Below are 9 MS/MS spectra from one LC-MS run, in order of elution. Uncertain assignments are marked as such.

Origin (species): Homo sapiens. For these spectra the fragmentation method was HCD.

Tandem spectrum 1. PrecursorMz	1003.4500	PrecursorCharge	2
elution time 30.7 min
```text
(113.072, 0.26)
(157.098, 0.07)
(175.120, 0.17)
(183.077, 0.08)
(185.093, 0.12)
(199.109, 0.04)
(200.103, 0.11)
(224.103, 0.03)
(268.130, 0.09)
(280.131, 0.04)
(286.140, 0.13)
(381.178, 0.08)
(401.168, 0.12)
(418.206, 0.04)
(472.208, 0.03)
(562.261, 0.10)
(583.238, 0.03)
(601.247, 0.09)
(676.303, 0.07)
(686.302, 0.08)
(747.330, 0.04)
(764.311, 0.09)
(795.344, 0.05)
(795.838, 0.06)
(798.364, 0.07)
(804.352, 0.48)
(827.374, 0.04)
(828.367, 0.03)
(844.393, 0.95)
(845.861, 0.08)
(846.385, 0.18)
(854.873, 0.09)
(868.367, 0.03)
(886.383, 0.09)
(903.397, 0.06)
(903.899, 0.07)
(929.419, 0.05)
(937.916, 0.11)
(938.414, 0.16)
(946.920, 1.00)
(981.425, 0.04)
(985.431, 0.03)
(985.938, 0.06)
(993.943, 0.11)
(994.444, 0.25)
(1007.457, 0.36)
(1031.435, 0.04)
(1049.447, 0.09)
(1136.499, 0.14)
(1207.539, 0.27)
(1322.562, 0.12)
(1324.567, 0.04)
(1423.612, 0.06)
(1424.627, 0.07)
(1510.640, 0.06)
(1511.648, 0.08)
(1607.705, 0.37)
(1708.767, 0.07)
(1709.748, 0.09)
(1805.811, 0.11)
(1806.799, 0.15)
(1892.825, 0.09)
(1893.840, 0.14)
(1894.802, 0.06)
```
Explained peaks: {"y1 +R": 175.120, "y4 +GAD": 418.206, "y6 +GS": 562.261, "y7 +N": 676.303, "y9 +PA": 844.393, "y10 +Y": 1007.457, "y11 +E": 1136.499, "y12 +A": 1207.539, "y13 +D": 1322.562, "y14 +T": 1423.612, "y15 +S": 1510.640, "y16 +P": 1607.705, "y16^2+": 804.352, "y17^2+ +T": 854.873, "y18 +P": 1805.811, "y18^2+": 903.397, "y19 +S": 1892.825, "y19^2+": 946.920, "y9-NH3": 827.374, "y16-H2O^2+": 795.344, "y16-NH3^2+": 795.838, "y19-H2O^2+": 937.916, "y19-NH3^2+": 938.414, "b2-H2O": 183.077, "b3-H2O": 280.131, "b4-H2O": 381.178, "b10-H2O": 981.425, "precursor-H2O^2+": 994.444, "int. SP-CO": 157.098, "int. SP": 185.093, "int. PT": 199.109, "int. SPT-H2O": 268.130, "int. SPT": 286.140, "int. PSTD": 401.168, "int. PSTDA": 472.208, "int. PSTDAE": 601.247, "y18^2+ isotope": 903.899, "y14 isotope": 1424.627, "y15 isotope": 1511.648, "y18 isotope": 1806.799, "y19 isotope": 1893.840}
Match: (ac)-ASPTPSTDAEYPANGSGADR
Confidence: 0.99
Explained intensity: 79%
Observed mass: 2004.885 Da

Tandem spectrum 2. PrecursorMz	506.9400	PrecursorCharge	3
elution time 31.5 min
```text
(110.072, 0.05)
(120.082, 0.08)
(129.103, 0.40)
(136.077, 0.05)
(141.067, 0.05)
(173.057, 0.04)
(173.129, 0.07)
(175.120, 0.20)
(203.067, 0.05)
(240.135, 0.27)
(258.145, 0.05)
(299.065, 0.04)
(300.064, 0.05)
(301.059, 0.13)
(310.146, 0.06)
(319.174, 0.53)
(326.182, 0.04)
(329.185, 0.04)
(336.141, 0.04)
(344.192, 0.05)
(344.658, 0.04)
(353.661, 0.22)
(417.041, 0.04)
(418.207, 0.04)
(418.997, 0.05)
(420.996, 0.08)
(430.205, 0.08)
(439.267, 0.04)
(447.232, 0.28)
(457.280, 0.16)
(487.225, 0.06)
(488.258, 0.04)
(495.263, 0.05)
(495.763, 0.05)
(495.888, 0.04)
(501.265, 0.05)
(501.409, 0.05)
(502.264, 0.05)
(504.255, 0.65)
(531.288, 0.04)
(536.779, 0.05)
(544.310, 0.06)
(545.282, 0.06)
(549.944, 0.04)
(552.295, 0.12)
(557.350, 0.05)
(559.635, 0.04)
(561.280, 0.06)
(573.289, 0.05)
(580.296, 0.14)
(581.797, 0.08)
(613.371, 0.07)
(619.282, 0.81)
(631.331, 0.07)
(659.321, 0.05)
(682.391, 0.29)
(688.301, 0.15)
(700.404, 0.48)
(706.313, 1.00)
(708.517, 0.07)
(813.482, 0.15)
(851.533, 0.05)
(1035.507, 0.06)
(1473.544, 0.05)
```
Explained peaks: {"y1 +R": 175.120, "y3 +GS": 319.174, "y4 +Q": 447.232, "y5 +G": 504.255, "y6 +N(deam)": 619.282, "y6^2+": 310.146, "y7 +S": 706.313, "y7^2+": 353.661, "y12^2+": 581.797, "y4-NH3": 430.205, "y5-NH3": 487.225, "y7-H2O": 688.301, "y7-H2O^2+": 344.658, "y12-NH3^2+": 573.289, "a2": 173.129, "precursor-NH3^3+": 501.265, "int. N(deam)G": 173.057, "int. SN(deam)": 203.067, "int. GASL": 329.185, "int. KGAS": 344.192}
Match: SLRKGASLSN(deam)GQGSR
Confidence: 0.99
Explained intensity: 53%
Observed mass: 1517.798 Da

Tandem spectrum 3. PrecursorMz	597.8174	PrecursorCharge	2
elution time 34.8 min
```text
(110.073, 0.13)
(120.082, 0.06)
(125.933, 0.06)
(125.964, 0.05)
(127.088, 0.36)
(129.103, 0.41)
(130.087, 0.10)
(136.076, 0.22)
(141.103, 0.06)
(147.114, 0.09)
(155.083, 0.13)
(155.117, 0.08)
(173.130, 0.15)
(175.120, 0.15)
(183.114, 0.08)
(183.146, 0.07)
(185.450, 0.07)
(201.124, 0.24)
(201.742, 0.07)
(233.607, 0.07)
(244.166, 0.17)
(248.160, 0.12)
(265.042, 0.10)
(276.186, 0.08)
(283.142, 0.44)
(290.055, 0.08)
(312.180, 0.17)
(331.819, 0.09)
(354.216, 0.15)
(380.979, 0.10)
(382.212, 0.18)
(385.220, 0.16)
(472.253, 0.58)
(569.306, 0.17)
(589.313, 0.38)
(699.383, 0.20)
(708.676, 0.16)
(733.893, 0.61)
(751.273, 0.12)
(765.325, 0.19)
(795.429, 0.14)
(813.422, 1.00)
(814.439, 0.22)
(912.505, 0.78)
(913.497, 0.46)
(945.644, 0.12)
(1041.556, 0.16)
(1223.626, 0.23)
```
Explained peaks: {"y1 +K": 147.114, "y2 +T": 248.160, "y3 +H": 385.220, "y4 +S": 472.253, "y6 +NI": 699.383, "y7 +N": 813.422, "y8 +V": 912.505, "y10^2+ +PQ": 569.306, "b2 +GP": 155.083, "b3 +Q": 283.142, "b4 +V": 382.212, "y1-H2O": 129.103, "y1-NH3": 130.087, "a2": 127.088, "a4": 354.216, "precursor-NH3^2+": 589.313, "int. IS-CO": 173.130, "int. IS-H2O": 183.114, "int. IS": 201.124, "H immonium": 110.073}
Match: GPQVNNISHTK
Confidence: 0.99
Explained intensity: 59%
Observed mass: 1193.620 Da

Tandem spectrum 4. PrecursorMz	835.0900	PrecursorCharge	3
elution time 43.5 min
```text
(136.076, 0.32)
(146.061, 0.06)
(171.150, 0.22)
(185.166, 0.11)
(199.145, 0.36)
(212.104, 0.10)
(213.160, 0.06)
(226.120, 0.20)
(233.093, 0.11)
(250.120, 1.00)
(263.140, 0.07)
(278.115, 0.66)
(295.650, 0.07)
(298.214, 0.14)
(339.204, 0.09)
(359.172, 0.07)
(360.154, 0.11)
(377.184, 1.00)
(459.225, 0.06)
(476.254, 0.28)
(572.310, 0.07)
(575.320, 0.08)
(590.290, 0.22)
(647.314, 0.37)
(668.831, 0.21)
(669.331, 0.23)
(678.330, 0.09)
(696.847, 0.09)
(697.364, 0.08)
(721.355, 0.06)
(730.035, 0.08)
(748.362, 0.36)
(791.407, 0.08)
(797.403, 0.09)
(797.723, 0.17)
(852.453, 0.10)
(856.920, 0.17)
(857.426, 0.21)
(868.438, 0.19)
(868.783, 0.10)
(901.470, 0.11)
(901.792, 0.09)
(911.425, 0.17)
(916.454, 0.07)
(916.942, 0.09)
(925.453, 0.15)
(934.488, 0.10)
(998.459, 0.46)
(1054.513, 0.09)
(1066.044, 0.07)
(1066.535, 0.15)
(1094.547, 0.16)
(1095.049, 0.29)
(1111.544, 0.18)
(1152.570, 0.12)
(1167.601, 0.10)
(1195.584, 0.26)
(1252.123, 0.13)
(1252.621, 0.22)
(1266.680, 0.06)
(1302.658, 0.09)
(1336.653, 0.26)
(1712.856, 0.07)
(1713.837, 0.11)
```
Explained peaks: {"y6": 590.290, "y6^2+": 295.650, "y7 +G": 647.314, "y8 +T": 748.362, "y9 +Y": 911.425, "y10 +S": 998.459, "y11 +I": 1111.544, "y13 +PQ": 1336.653, "y13^2+": 668.831, "y17": 1712.856, "y17^2+": 856.920, "y18^2+ +H": 925.453, "y21^2+ +PAL": 1066.044, "y22^2+ +G": 1094.547, "y22^3+": 730.035, "y24^2+ +SD": 1195.584, "b8": 791.407, "b12": 1167.601, "y18-H2O^2+": 916.454, "y18-NH3^2+": 916.942, "precursor^2+": 1252.123, "int. GPA": 226.120, "int. PQI": 339.204, "Y immonium": 136.076, "y13^2+ isotope": 669.331, "y17^2+ isotope": 857.426, "y22^2+ isotope": 1095.049, "precursor^2+ isotope": 1252.621}
Match: LSDGPALHPAHAPQISYTGPSSSGR
Confidence: 0.99
Explained intensity: 45%
Observed mass: 2502.248 Da

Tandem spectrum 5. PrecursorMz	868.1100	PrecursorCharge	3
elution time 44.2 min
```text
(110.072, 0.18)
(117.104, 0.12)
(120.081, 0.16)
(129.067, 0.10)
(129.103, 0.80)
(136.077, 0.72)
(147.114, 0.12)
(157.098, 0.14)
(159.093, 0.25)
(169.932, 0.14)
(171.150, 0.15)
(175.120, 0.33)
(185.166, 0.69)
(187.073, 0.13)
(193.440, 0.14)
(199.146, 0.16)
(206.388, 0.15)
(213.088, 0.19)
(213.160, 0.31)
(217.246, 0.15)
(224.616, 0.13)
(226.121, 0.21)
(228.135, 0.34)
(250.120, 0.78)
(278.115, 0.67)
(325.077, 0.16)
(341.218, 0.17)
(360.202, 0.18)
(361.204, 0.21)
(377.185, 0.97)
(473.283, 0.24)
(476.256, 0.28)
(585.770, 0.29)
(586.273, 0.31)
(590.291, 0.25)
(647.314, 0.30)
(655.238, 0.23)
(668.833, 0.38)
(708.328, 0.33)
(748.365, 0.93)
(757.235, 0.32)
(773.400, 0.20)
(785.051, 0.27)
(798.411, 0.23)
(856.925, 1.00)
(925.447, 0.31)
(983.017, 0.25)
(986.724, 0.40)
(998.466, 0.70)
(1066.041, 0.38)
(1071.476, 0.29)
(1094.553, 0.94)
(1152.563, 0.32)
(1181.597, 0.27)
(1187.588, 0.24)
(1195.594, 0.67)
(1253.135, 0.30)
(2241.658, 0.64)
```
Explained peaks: {"y1 +R": 175.120, "y6": 590.291, "y7 +G": 647.314, "y8 +T": 748.365, "y10 +SY": 998.466, "y13^2+ +PQI": 668.833, "y17^2+": 856.925, "y18^2+ +H": 925.447, "y21^2+ +PAL": 1066.041, "y22^2+ +G": 1094.553, "y24^2+ +SD": 1195.594, "b2 +VL": 213.160, "a2": 185.166, "int. PQ": 226.121, "H immonium": 110.072, "Y immonium": 136.077}
Match: VLSDGPALHPAHAPQISYTGPSSSGR
Confidence: 0.90
Explained intensity: 41%
Observed mass: 2601.308 Da

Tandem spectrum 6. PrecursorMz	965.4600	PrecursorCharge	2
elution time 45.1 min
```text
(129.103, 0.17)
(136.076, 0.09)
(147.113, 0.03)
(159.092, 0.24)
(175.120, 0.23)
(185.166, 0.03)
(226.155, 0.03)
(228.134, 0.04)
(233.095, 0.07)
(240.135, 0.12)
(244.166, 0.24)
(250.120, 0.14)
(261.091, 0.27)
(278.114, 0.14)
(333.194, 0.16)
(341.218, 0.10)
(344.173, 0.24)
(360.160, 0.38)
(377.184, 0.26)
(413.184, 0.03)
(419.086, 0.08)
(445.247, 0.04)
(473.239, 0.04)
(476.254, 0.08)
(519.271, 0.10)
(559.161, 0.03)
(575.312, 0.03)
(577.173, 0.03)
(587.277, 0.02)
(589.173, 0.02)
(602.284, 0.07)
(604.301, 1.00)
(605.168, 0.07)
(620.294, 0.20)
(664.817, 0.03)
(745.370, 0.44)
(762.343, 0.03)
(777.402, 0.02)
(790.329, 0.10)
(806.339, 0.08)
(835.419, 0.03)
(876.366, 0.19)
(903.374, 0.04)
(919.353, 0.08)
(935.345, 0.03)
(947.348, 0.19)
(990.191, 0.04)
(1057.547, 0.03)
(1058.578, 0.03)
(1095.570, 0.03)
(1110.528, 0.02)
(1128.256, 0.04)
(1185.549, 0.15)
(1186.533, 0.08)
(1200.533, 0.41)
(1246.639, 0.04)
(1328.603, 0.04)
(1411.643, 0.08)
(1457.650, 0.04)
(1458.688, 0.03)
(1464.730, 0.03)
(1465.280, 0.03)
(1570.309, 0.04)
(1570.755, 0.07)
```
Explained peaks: {"y1 +K": 147.113, "y2 +W": 333.194, "y3 +W": 519.271, "y5 +PE": 745.370, "y9": 1200.533, "y10^2+ +K": 664.817, "y11 +E": 1457.650, "y12 +I": 1570.755, "y13^2+ +V": 835.419, "b2 +ME": 261.091, "b3 +V": 360.160, "b4 +I": 473.239, "b5 +E": 602.284, "b10": 1185.549, "b12 +PE": 1411.643, "y1-H2O": 129.103, "a2": 233.095, "a4": 445.247, "int. PEW": 413.184, "W immonium": 159.092}
Match: MEVIEKPENDPEWWK
Confidence: 0.99
Explained intensity: 39%
Observed mass: 1928.905 Da

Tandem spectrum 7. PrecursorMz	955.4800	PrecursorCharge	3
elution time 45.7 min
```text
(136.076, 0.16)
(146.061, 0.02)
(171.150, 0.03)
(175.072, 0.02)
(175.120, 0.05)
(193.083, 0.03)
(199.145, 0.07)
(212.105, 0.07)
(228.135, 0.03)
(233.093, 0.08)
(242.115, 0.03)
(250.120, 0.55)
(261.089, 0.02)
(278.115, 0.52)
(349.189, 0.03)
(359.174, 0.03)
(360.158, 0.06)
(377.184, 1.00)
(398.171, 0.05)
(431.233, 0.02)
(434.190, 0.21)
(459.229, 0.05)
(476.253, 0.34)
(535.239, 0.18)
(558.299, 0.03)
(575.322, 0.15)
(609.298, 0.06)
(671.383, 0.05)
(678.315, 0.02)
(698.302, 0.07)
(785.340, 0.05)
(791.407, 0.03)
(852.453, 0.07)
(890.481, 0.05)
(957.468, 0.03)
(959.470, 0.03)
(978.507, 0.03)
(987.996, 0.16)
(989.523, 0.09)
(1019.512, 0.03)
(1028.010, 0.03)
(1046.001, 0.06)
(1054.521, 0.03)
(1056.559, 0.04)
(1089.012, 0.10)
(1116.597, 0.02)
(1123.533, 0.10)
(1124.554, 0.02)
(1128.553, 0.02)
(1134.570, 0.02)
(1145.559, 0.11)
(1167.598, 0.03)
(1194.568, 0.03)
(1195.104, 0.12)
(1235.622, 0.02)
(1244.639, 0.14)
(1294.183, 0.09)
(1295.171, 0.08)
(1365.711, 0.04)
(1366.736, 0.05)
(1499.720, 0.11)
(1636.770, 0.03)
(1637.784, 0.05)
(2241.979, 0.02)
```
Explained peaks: {"y2 +SS": 193.083, "y5 +GPS": 434.190, "y6 +T": 535.239, "y7 +Y": 698.302, "y8 +S": 785.340, "y11 +PQI": 1123.533, "y12 +A": 1194.568, "y15 +PAH": 1499.720, "y16 +H": 1636.770, "y20^2+": 987.996, "y22^2+ +SD": 1089.012, "y23^2+ +L": 1145.559, "y24^2+ +V": 1195.104, "b2 +NY": 278.115, "b3 +V": 377.184, "b4 +V": 476.253, "b5 +V": 575.322, "b13": 1365.711, "b24^2+": 1244.639, "y2-H2O": 175.072, "b2-NH3": 261.089, "b3-H2O": 359.174, "b3-NH3": 360.158, "b4-NH3": 459.229, "b5-NH3": 558.299, "b6-NH3": 671.383, "a2": 250.120, "a3": 349.189, "int. VV-CO": 171.150, "int. VV": 199.145, "int. GPS": 242.115, "Y immonium": 136.076, "y16 isotope": 1637.784}
Match: NYVVVLSDGPALHPAHAPQISYTGPSSS
Confidence: 0.99
Explained intensity: 78%
Observed mass: 2863.418 Da

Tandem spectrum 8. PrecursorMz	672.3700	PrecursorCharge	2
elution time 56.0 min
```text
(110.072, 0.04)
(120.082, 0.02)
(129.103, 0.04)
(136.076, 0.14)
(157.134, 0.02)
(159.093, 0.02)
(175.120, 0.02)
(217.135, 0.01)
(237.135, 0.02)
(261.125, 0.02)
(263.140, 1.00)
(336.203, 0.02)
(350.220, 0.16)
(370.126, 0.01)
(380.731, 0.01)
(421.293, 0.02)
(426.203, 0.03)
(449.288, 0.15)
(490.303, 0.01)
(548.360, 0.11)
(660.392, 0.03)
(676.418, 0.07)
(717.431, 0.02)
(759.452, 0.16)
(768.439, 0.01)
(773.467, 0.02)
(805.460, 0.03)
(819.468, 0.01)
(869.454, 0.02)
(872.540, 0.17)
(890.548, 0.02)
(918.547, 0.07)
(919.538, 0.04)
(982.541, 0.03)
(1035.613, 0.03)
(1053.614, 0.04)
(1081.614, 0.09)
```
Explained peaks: {"y7": 805.460, "y9 +LY": 1081.614, "b2 +YV": 263.140, "F immonium": 120.082, "Y immonium": 136.076}
Match: YVLYEVQVLAF
Confidence: 0.40
Not ruled out: RIHIRENSYR 0.15; another sequence or form 0.45
Observed mass: 1342.725 Da

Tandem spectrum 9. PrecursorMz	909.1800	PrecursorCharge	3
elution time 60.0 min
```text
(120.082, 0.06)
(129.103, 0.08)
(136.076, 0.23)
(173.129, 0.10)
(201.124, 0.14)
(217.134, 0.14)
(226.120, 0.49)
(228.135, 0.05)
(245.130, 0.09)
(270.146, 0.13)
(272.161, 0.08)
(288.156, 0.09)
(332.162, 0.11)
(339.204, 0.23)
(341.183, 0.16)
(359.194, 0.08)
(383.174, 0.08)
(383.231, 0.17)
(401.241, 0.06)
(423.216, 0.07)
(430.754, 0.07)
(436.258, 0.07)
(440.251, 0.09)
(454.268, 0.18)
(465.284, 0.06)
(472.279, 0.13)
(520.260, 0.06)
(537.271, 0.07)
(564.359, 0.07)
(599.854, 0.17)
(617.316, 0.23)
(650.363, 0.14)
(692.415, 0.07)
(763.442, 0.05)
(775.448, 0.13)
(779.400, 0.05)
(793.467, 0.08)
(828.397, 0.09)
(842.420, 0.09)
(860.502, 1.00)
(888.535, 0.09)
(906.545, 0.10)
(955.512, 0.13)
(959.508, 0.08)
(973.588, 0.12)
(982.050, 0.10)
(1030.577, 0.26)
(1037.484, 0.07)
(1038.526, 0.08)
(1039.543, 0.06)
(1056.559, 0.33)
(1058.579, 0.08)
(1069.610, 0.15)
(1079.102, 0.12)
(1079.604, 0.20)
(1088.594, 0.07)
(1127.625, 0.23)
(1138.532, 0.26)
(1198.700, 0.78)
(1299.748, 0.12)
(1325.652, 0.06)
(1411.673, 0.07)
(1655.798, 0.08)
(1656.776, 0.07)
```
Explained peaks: {"y6": 650.363, "y8^2+ +PL": 430.754, "y9 +I": 973.588, "y11 +PQ": 1198.700, "y11^2+": 599.854, "y12 +T": 1299.748, "y18^2+": 982.050, "y19^2+ +P": 1030.577, "y20^2+ +P": 1079.102, "y21^2+ +P": 1127.625, "b2 +SI": 201.124, "b3 +S": 288.156, "b4 +I": 401.241, "b5 +A": 472.279, "b8 +PPP": 763.442, "b11 +PPM": 1088.594, "b3-H2O": 270.146, "b4-H2O": 383.231, "b5-H2O": 454.268, "a2": 173.129, "int. PQ": 226.120, "int. SIA": 272.161, "int. PQL": 339.204, "int. PQIP": 436.258, "int. PQLT": 440.251, "int. PPPPM": 520.260, "int. PPPPPM": 617.316, "F immonium": 120.082, "y20^2+ isotope": 1079.604}
Match: SISIAPPPPPMPQLTPQIPLTGFVAR
Confidence: 0.99
Explained intensity: 51%
Observed mass: 2724.518 Da